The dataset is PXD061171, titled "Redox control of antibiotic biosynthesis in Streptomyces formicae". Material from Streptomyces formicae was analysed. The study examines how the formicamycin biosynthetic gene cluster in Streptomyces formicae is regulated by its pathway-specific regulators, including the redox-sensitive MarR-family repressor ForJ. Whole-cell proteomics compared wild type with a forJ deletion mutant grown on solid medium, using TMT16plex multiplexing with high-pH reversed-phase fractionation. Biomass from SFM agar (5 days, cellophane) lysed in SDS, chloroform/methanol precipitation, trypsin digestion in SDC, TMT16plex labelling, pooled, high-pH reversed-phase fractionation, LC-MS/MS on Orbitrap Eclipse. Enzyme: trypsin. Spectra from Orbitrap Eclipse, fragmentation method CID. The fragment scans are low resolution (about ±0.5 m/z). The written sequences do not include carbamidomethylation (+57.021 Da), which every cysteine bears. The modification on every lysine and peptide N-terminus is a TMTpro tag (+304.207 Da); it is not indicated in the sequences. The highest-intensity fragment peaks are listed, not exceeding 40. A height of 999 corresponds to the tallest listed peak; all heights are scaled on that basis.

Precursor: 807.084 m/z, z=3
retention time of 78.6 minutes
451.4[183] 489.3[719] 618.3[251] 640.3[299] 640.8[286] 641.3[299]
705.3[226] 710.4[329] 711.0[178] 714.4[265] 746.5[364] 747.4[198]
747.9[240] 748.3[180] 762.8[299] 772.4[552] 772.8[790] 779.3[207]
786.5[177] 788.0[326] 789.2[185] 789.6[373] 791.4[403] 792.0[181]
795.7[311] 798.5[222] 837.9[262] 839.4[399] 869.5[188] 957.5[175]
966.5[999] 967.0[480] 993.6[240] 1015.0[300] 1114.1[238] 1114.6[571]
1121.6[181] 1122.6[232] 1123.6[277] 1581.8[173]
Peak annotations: none
Call: unknown
Measured neutral mass: 2418.230 Da